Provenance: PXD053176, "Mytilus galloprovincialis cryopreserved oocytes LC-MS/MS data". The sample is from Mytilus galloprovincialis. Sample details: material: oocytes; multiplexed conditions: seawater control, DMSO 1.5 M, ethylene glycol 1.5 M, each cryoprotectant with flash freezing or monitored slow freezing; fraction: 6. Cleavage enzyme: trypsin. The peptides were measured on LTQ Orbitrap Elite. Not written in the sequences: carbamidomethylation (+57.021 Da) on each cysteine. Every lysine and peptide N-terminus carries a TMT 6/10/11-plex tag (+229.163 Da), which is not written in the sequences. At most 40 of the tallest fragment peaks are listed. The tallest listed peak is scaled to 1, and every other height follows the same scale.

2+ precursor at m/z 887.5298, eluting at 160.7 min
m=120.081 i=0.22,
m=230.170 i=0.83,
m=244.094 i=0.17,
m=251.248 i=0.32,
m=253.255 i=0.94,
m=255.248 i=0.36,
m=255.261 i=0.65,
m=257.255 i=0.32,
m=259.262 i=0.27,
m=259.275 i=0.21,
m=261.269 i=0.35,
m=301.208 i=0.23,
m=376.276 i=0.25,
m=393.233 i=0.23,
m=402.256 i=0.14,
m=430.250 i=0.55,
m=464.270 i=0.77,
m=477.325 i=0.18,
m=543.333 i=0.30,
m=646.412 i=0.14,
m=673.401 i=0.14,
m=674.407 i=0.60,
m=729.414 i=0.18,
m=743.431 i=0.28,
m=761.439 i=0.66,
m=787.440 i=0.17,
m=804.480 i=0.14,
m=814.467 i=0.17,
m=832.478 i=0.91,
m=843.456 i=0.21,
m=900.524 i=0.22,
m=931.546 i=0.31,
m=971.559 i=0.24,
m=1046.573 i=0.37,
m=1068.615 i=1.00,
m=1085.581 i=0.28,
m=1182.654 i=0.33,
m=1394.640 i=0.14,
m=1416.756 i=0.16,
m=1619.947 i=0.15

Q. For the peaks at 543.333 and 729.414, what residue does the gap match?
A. The gap amounts to 186.081; the matching residue is tryptophan (W) at residue mass 186.079.

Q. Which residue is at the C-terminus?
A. K (lysine).

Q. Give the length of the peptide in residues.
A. Length: 11 residues.

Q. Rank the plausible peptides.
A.
* AEIWNIELVTK | very high

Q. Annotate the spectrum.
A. 230.170 = cleaved tag, 301.208 = b1+, 376.276 = y1+, 402.256 = a2+, 430.250 = b2+, 477.325 = y2+, 543.333 = b3+, 729.414 = b4+, 843.456 = b5+, 1085.581 = b7+
Likely interfering peptide: YAPISAVDQASFNPALNNAVTLR (3+, m/z 887.81): 464.270 = b2+, 673.401 = y6+, 674.407 = b4+, 761.439 = b5+, 787.440 = y7+, 832.478 = b6+, 900.524 = y8+, 931.546 = b7+, 971.559 = y9+, 1046.573 = b8+, 1068.615 = y10+, 1182.654 = y11+, 1416.756 = y13+